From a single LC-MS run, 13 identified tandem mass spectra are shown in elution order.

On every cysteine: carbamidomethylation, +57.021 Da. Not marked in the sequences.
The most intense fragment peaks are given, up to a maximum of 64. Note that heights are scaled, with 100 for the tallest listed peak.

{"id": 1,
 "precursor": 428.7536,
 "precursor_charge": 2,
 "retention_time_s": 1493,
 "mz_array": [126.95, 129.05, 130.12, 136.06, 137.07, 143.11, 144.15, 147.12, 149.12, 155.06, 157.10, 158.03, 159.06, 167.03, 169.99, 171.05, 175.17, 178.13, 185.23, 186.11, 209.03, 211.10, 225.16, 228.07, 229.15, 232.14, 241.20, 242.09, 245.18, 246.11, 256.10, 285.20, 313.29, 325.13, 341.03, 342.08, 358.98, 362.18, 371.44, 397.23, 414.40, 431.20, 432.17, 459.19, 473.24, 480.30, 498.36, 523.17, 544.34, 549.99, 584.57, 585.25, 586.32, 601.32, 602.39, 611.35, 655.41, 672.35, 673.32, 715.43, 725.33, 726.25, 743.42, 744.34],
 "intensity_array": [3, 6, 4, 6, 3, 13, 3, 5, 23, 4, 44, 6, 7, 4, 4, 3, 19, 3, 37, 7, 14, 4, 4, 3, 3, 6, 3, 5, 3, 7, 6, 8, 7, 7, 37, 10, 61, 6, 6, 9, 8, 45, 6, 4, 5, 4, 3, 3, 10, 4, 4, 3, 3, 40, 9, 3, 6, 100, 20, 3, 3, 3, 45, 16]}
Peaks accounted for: 175.17 -> y1; 246.11 -> y2; 431.20 -> y4; 544.34 -> y5; 601.32 -> y6; 672.35 -> y7; 743.42 -> y8; 185.23 -> b2; 256.10 -> b3; 313.29 -> b4; 611.35 -> b7; 229.15 -> y2-17; 167.03 -> b2-18; 157.10 -> a2; 285.20 -> a4; 432.17 -> y4 M+1; 602.39 -> y6 M+1; 673.32 -> y7 M+1; 744.34 -> y8 M+1
Top candidate: IAAGIGQAR
Confidence: 99%
Mods: none
Theoretical neutral mass: 855.4926 Da
Precursor mass error: -0.0 ppm
From protein: Bifunctional enzyme riboflavin biosynthesis protein ribD: diaminohydroxyphosphoribosylaminopyrimidine deaminase + 5-amino-6-(5-phosphoribosylamino)uracil reductase (MSMEI_2718, I7G7F4)
Protein positions: 229-237
Precursor neutral mass: 855.493 Da
Residues the ladder does not order: G6-Q7

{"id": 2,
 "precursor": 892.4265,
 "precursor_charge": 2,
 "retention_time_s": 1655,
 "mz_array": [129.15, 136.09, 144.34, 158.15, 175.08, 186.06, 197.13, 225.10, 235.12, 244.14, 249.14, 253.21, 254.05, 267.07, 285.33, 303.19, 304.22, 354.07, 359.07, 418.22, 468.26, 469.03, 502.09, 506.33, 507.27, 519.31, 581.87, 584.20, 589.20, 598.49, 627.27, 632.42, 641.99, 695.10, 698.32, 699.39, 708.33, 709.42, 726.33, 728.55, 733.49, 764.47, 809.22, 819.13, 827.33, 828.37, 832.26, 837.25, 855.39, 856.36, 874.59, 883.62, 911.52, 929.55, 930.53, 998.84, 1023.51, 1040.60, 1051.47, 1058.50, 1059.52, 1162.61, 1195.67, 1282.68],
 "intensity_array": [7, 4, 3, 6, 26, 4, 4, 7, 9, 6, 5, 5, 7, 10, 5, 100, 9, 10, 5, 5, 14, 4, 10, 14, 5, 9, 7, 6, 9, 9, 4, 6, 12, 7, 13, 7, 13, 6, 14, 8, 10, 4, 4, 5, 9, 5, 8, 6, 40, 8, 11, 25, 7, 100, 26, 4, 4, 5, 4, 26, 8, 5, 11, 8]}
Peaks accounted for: 175.08 -> y1; 303.19 -> y2; 418.22 -> y3; 519.31 -> y4; 632.42 -> y5; 733.49 -> y6; 929.55 -> y8; 1058.50 -> y9; 1195.67 -> y10; 598.49 -> y10(2+); 1282.68 -> y11; 641.99 -> y11(2+); 502.09 -> b4; 589.20 -> b5; 726.33 -> b6; 855.39 -> b7; 1051.47 -> b9; 158.15 -> y1-17; 911.52 -> y8-18; 1040.60 -> y9-18; 254.05 -> b2-18; 708.33 -> b6-18; 837.25 -> b7-18; 244.14 -> a2; 359.07 -> a3; 698.32 -> a6; 827.33 -> a7; 1023.51 -> a9; 883.62 -> prec-18(2+); 709.42 -> b6-18 M+1; 856.36 -> b7 M+1; 930.53 -> y8 M+1; 1059.52 -> y9 M+1
Top candidate: (ac)-TQDDSHEPVTITDKR
Confidence: 99%
Mods: acetylation on the N-terminus
Theoretical neutral mass: 1782.8384 Da
Precursor mass error: +0.0 ppm
From protein: Protein GrpE (grpE, A0QQC9)
Protein positions: 2-16
Precursor neutral mass: 1782.838 Da
Residues the ladder does not order: T1-D4, P8-V9

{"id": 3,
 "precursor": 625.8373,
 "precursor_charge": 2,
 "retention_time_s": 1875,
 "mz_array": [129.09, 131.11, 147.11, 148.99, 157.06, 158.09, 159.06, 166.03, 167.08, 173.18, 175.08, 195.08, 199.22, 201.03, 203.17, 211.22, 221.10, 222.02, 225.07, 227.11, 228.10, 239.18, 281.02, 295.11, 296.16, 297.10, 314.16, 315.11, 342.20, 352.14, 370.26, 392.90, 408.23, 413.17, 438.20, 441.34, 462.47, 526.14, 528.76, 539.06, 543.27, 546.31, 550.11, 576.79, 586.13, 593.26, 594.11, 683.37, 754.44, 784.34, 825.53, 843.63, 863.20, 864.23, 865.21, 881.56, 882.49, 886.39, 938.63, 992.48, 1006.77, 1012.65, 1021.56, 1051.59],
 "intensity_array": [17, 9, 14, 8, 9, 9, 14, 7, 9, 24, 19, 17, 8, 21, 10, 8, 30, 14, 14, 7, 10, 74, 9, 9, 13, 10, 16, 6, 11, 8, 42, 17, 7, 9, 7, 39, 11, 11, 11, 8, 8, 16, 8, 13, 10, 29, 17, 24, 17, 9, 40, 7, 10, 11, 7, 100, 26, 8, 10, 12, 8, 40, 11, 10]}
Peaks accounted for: 175.08 -> y1; 392.90 -> y7(2+); 881.56 -> y8; 441.34 -> y8(2+); 1012.65 -> y9; 239.18 -> b2; 370.26 -> b3; 539.06 -> b10(2+); 221.10 -> b2-18; 352.14 -> b3-18; 546.31 -> b5-18; 211.22 -> a2; 342.20 -> a3; 882.49 -> y8 M+1
Top candidate: THMPPNATLIR
Confidence: 90%
Mods: none
Theoretical neutral mass: 1249.6601 Da
Precursor mass error: -0.1 ppm
From protein: Hydrogenase-2, large subunit (hybC, A0QUM7)
Protein positions: 83-93
Precursor neutral mass: 1249.660 Da
Residues the ladder does not order: T1-H2, P5-I10

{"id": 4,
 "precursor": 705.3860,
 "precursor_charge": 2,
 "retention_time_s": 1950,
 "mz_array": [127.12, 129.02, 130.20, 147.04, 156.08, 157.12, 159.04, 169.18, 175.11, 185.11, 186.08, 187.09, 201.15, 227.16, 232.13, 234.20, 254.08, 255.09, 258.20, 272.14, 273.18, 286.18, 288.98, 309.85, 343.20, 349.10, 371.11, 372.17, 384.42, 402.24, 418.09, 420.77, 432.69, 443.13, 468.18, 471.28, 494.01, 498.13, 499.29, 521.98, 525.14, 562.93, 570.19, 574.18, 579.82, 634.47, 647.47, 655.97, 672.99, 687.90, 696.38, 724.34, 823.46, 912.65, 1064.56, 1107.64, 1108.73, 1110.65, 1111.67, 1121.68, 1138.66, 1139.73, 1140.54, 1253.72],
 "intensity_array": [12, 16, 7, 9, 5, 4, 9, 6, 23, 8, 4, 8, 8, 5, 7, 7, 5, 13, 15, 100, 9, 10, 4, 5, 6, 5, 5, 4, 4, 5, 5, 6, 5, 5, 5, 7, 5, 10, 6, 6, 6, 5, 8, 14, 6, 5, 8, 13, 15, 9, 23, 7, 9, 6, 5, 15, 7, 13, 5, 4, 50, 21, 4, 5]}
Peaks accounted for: 175.11 -> y1; 272.14 -> y2; 498.13 -> y4; 420.77 -> y7(2+); 562.93 -> y10(2+); 655.97 -> y11(2+); 286.18 -> b2; 343.20 -> b3; 471.28 -> b4; 912.65 -> b8; 1138.66 -> b10; 254.08 -> y2-18; 255.09 -> y2-17; 724.34 -> y6-17; 823.46 -> y7-17; 1107.64 -> y10-17; 1121.68 -> b10-17; 258.20 -> a2; 1110.65 -> a10; 696.38 -> prec-18(2+); 159.04 -> Imm-W; 1108.73 -> y10-17 M+1; 1139.73 -> b10 M+1
Top candidate: VWGQVVSRPEPR
Confidence: 99%
Mods: none
Theoretical neutral mass: 1408.7575 Da
Precursor mass error: -0.1 ppm
From protein: D-amino acid deaminase (MSMEI_5936, I7GG35)
Protein positions: 315-326
Precursor neutral mass: 1408.757 Da
Residues the ladder does not order: V6-R8, P9-E10

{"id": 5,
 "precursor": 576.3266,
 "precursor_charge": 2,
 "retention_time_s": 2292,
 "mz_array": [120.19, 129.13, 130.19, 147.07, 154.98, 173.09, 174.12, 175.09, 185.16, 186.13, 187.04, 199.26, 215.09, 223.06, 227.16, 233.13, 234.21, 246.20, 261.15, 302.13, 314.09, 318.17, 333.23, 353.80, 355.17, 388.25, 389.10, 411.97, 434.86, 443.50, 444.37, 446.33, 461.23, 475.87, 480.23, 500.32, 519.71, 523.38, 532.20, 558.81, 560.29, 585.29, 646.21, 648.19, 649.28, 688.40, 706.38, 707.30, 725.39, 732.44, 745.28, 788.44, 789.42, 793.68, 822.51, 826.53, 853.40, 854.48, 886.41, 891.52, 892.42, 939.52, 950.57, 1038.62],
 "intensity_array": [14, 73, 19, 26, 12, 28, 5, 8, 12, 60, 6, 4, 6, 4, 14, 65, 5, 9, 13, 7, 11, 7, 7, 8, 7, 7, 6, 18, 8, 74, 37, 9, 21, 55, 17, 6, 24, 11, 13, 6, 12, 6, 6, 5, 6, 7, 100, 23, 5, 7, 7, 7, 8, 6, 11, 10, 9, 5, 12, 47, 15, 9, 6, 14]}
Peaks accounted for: 147.07 -> y1; 246.20 -> y2; 480.23 -> y4; 706.38 -> y6; 353.80 -> y6(2+); 891.52 -> y8; 1038.62 -> y9; 519.71 -> y9(2+); 261.15 -> b2; 318.17 -> b3; 446.33 -> b4; 129.13 -> y1-18; 688.40 -> y6-18; 233.13 -> a2; 120.19 -> Imm-F; 707.30 -> y6 M+1; 892.42 -> y8 M+1
Top candidate: LFGKPESFVK
Confidence: 99%
Mods: none
Theoretical neutral mass: 1150.6386 Da
Precursor mass error: +0.0 ppm
From protein: Formate-dependent phosphoribosylglycinamide formyltransferase (purT, A0R2Y2)
Protein positions: 359-368
Precursor neutral mass: 1150.639 Da
Residues the ladder does not order: P5-E6, S7-F8

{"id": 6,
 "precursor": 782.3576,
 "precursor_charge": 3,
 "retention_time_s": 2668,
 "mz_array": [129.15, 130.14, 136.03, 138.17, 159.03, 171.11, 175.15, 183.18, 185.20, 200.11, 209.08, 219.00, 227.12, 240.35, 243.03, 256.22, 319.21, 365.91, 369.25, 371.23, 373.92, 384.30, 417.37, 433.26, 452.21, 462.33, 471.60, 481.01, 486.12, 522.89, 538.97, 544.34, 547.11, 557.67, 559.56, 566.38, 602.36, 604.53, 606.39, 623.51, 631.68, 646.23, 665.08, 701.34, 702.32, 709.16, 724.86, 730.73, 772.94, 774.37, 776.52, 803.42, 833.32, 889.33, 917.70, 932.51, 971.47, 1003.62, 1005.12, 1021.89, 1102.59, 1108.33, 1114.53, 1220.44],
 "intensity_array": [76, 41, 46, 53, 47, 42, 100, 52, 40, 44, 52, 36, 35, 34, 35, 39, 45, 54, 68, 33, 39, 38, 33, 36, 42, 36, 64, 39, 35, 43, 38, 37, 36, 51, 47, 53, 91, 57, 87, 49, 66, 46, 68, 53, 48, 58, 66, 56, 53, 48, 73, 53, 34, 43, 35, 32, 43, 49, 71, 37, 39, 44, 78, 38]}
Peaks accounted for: 175.15 -> y1; 369.25 -> y3; 646.23 -> y6; 774.37 -> y7; 889.33 -> y8; 1114.53 -> y10; 606.39 -> y11(2+); 243.03 -> b3; 971.47 -> b10; 665.08 -> b13(2+); 776.52 -> prec-18(3+); 136.03 -> Imm-Y
Top candidate: GGQYPPEQGGYPPQDQGGYPPR
Confidence: 90%
Mods: none
Theoretical neutral mass: 2344.0509 Da
Precursor mass error: +0.0 ppm
Precursor neutral mass: 2344.051 Da
Residues the ladder does not order: G1-Q3, Y4-G10, G17-Y19

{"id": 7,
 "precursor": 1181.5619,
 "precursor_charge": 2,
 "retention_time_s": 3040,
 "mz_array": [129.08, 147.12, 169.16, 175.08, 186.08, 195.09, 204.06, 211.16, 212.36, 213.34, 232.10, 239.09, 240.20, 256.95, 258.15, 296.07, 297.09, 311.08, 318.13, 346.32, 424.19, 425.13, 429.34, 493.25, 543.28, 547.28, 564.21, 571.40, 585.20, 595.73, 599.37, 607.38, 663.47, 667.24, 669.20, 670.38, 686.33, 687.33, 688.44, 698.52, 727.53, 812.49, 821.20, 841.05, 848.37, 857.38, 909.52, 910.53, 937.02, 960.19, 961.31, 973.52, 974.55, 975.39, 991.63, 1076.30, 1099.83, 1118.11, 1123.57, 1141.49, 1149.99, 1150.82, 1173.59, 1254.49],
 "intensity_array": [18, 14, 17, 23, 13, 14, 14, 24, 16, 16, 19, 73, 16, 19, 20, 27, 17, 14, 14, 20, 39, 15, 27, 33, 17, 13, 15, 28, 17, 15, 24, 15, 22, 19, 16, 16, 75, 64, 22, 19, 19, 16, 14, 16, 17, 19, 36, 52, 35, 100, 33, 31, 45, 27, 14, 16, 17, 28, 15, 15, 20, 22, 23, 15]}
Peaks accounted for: 147.12 -> y1; 346.32 -> y3; 493.25 -> y4; 663.47 -> y6; 973.52 -> y9; 1173.59 -> y11; 239.09 -> b2; 296.07 -> b3; 424.19 -> b4; 571.40 -> b5; 686.33 -> b6; 129.08 -> y1-18; 258.15 -> y2-17; 669.20 -> b6-17; 211.16 -> a2; 543.28 -> a5; 425.13 -> b4 M+1
Top candidate: THGQFDPTTM(ox)GTVPNVGLM(ox)AQK
Confidence: 99%
Mods: oxidation on M10 and oxidation on M19
Theoretical neutral mass: 2361.1093 Da
Precursor mass error: -0.0 ppm
From protein: Isocitrate dehydrogenase [NADP] (MSMEG_1654, A0QSZ3)
Protein positions: 397-418
Precursor neutral mass: 2361.109 Da
Residues the ladder does not order: T1-H2, P7-G11, T12-V13, P14-V16, G17-L18, A20-Q21

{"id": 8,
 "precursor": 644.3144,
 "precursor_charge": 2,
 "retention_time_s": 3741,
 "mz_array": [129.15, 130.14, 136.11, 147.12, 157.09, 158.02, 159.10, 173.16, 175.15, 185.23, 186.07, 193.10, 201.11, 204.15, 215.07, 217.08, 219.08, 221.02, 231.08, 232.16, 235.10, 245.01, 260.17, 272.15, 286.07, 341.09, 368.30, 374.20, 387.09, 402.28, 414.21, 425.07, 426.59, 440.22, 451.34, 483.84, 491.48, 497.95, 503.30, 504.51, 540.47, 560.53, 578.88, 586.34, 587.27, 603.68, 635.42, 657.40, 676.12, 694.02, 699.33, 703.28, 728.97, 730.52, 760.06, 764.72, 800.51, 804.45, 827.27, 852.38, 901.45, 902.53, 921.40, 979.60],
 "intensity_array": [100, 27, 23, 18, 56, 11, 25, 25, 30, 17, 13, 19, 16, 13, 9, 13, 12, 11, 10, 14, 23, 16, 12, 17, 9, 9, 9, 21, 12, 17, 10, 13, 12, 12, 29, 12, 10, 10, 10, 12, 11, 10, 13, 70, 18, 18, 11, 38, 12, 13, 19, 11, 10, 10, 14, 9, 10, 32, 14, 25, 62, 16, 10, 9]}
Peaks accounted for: 147.12 -> y1; 260.17 -> y2; 374.20 -> y4; 586.34 -> y6; 657.40 -> y7; 804.45 -> y8; 901.45 -> y9; 451.34 -> y9(2+); 157.09 -> b2; 272.15 -> b3; 387.09 -> b4; 129.15 -> a2; 635.42 -> prec-18(2+); 587.27 -> y6 M+1; 902.53 -> y9 M+1
Top candidate: GVDDPFAPDGGLK
Confidence: 99%
Mods: none
Theoretical neutral mass: 1286.6143 Da
Precursor mass error: -0.0 ppm
From protein: Phosphogluconate dehydratase (edd, A0QP89)
Protein positions: 412-424
Precursor neutral mass: 1286.614 Da
Residues the ladder does not order: G1-V2, P8-D9

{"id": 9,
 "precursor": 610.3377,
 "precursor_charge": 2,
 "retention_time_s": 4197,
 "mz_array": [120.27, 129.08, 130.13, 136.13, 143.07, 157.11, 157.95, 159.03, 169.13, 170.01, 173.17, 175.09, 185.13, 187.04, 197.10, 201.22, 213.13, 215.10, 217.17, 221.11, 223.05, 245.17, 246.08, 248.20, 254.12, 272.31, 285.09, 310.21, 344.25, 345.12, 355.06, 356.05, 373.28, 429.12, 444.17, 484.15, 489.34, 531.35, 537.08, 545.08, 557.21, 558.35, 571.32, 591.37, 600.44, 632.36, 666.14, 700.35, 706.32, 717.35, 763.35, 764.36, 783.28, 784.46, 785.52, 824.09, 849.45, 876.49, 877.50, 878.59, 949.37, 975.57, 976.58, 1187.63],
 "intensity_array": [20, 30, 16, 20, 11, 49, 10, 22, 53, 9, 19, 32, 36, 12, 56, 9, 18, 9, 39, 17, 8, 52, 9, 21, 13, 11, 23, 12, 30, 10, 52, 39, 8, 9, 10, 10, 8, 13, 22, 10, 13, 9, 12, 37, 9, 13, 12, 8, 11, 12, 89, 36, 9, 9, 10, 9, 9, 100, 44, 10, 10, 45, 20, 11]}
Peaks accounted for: 175.09 -> y1; 591.37 -> y5; 706.32 -> y6; 763.35 -> y7; 876.49 -> y8; 975.57 -> y9; 537.08 -> y10(2+); 245.17 -> b2; 344.25 -> b3; 157.11 -> y1-18; 373.28 -> y7-18(2+); 217.17 -> a2; 764.36 -> y7 M+1; 877.50 -> y8 M+1; 976.58 -> y9 M+1
Top candidate: FPVIGDTLTTR
Confidence: 99%
Mods: none
Theoretical neutral mass: 1218.6608 Da
Precursor mass error: +0.0 ppm
From protein: P40 protein (MSMEG_0261, A0QP38)
Protein positions: 100-110
Precursor neutral mass: 1218.661 Da
Residues the ladder does not order: T7-T10

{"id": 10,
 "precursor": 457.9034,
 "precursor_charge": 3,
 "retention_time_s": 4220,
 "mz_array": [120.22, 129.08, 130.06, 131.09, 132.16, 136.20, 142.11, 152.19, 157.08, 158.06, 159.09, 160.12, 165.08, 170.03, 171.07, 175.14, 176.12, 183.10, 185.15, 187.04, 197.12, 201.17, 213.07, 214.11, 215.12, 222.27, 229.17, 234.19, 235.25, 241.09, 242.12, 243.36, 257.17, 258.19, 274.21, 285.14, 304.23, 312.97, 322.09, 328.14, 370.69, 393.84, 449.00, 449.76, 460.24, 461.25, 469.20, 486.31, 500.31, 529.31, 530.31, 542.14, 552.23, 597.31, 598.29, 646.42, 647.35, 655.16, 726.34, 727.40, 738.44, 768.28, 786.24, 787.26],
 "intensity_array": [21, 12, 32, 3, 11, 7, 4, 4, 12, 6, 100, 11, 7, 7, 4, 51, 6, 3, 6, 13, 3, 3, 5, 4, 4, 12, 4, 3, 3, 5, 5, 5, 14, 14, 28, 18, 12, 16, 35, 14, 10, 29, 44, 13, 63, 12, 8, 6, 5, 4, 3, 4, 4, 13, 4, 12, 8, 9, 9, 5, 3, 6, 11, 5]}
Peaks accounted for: 175.14 -> y1; 274.21 -> y2; 460.24 -> y3; 646.42 -> y4; 185.15 -> b2; 322.09 -> b3; 469.20 -> b4; 597.31 -> b5; 726.34 -> b6; 257.17 -> y2-17; 304.23 -> b3-18; 157.08 -> y1-18 or a2; 120.22 -> Imm-F; 159.09 -> Imm-W; 461.25 -> y3 M+1; 598.29 -> b5 M+1; 727.40 -> b6 M+1
Top candidate: AIHFQEWWVR
Confidence: 99%
Mods: none
Theoretical neutral mass: 1370.6884 Da
Precursor mass error: -0.0 ppm
From protein: Phosphoenolpyruvate transferase (fbiA, A0QTG2)
Protein positions: 162-171
Precursor neutral mass: 1370.688 Da
Residues the ladder does not order: A1-I2

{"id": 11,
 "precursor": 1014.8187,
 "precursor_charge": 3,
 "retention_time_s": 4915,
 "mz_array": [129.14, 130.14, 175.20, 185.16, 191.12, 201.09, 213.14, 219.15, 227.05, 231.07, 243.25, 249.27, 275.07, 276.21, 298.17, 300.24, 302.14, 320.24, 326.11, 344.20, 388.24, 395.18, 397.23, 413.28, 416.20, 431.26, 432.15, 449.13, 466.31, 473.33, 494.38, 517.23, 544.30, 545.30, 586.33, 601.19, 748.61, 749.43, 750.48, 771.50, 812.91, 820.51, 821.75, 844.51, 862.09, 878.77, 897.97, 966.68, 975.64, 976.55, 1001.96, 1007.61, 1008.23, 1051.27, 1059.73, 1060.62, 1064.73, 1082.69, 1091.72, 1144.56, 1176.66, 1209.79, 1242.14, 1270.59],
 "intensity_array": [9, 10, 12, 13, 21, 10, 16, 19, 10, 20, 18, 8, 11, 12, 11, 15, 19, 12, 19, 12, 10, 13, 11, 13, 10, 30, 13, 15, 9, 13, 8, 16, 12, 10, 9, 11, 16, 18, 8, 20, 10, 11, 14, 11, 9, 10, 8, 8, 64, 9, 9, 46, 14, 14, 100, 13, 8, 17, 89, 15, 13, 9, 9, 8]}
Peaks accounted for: 175.20 -> y1; 749.43 -> y7; 820.51 -> y8; 771.50 -> y14(2+); 1007.61 -> y18(2+); 1091.72 -> y20(2+); 219.15 -> b2; 320.24 -> b3; 449.13 -> b4; 201.09 -> b2-18; 302.14 -> b3-18; 544.30 -> b5-18; 191.12 -> a2; 431.26 -> b4-18 or b8(2+); 750.48 -> y7 M+1
Top candidate: AFTEIEGLPAPEVFHM(ox)NEGHAGFLGAER
Confidence: 99%
Mods: oxidation on M16
Theoretical neutral mass: 3041.4342 Da
Precursor mass error: +0.0 ppm
From protein: glycogen phosphorylase (MSMEG_4915, A0R1Y2)
Protein positions: 267-294
Precursor neutral mass: 3041.434 Da
Residues the ladder does not order: A1-F2, I5-L8, P9-A10, P11-F14, H15-H20, G22-E27

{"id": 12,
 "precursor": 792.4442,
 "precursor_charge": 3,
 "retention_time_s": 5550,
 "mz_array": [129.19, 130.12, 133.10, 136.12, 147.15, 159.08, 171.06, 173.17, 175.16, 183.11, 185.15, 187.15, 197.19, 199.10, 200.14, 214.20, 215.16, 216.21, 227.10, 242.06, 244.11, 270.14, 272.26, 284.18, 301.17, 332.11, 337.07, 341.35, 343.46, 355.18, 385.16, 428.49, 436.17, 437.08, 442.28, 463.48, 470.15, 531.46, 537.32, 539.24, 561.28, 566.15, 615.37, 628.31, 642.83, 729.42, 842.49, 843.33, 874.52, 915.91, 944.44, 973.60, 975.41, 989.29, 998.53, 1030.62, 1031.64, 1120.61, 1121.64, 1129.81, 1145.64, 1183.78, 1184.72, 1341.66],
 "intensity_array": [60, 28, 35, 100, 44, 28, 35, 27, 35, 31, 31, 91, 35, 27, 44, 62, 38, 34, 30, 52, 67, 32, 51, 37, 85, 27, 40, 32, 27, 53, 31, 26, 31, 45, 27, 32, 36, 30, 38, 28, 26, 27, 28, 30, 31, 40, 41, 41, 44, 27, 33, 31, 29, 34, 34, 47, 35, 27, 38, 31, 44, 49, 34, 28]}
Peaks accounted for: 147.15 -> y1; 561.28 -> y5; 874.52 -> y8; 973.60 -> y9; 1030.62 -> y10; 355.18 -> b3; 566.15 -> b11(2+); 442.28 -> y4-18; 214.20 -> a2; 1031.64 -> y10 M+1
Top candidate: QLLPAEHTAVATIGVAELTEAIK
Confidence: 90%
Mods: none
Theoretical neutral mass: 2374.3108 Da
Precursor mass error: -0.0 ppm
From protein: Beta sliding clamp (dnaN, A0QND6)
Protein positions: 261-283
Precursor neutral mass: 2374.311 Da
Residues the ladder does not order: Q1-L3, P4-A11, T12-I13, A16-L18, T19-I22

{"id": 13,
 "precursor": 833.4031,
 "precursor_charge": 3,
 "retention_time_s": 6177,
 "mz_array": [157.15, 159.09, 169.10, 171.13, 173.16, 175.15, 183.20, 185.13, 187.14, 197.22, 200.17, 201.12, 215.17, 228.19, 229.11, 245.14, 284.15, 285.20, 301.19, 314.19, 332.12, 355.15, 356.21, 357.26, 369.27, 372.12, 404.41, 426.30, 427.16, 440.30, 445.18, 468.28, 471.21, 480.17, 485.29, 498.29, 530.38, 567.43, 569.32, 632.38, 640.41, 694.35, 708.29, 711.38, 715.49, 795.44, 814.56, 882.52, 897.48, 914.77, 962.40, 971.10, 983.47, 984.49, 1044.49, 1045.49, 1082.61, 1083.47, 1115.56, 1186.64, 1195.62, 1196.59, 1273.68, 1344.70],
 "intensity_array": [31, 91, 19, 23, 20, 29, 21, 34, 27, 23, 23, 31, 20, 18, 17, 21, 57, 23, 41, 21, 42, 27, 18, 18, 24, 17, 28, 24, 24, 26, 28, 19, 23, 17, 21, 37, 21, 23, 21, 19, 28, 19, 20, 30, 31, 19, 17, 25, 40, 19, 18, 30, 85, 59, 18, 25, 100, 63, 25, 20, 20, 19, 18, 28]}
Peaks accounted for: 175.15 -> y1; 369.27 -> y3; 185.13 -> y3(2+); 440.30 -> y4; 569.32 -> y5; 640.41 -> y6; 711.38 -> y7; 897.48 -> y8; 1044.49 -> y9; 1115.56 -> y10; 1186.64 -> y11; 1273.68 -> y12; 1344.70 -> y13; 971.10 -> y19(2+); 201.12 -> b2; 445.18 -> b4; 157.15 -> y1-18; 694.35 -> y7-17; 183.20 -> b2-18; 427.16 -> b4-18; 708.29 -> b7-18; 173.16 -> a2; 159.09 -> Imm-W
Top candidate: LSEDLPADVDVASAAFWAAEAGHR
Confidence: 99%
Mods: none
Theoretical neutral mass: 2497.1874 Da
Precursor mass error: +0.0 ppm
From protein: Acyl-CoA dehydrogenase (MSMEG_5907, A0R4P5)
Protein positions: 289-312
Precursor neutral mass: 2497.187 Da
Residues the ladder does not order: L1-S2, E3-D4, P6-V11, G22-H23

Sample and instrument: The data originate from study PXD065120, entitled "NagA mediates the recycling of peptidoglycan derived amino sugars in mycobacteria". The biological material was derived from Mycolicibacterium smegmatis. Whole-cell proteomics of Mycobacterium smegmatis wild type and a nagA deletion mutant grown in 7H9 medium to mid-exponential phase. The study asks how loss of the GlcNAc-6-P deacetylase NagA changes cell wall related protein abundance. Sample conditions: material: whole cells; medium: Middlebrook 7H9; time: mid-exponential phase (OD600 0.8); genotype: nagA deletion mutant. Protein cleavage by trypsin. The instrument in this experiment was Orbitrap Fusion. MS2 resolution: low (0.5 m/z tolerance).